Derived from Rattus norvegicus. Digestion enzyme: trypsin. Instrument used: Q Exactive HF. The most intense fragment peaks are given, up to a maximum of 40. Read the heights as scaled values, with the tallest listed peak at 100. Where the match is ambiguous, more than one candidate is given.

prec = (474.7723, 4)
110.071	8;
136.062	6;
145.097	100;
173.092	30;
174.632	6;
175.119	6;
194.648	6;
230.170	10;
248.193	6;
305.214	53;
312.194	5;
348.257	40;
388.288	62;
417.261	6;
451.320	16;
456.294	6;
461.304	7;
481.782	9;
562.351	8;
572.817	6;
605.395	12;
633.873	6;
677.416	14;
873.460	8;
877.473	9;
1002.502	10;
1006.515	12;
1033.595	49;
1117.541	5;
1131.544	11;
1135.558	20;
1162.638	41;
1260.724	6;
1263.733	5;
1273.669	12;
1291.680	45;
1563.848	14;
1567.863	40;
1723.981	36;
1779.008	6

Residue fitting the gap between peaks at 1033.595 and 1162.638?
The spacing comes out at 129.043. That corresponds to glutamate (E), residue mass 129.043.

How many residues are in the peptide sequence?
11 amino acid residues.

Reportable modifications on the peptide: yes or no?
Yes. Mods: a TMTpro tag on K3 and a TMTpro tag on K11.

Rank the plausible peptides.
- TAK[TMTpro]EEAERPEK[TMTpro] (0.99)

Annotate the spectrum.
145.10 a2, 173.09 b2, 305.21 tag ion, 417.26 y4++, 451.32 y1, 481.78 y5++, 562.35 y2-H2O, 572.82 y7-H2O++, 605.40 b3, 677.42 y3, 1033.60 y6, 1162.64 y7, 1273.67 y8-H2O, 1291.68 y8, 1723.98 y9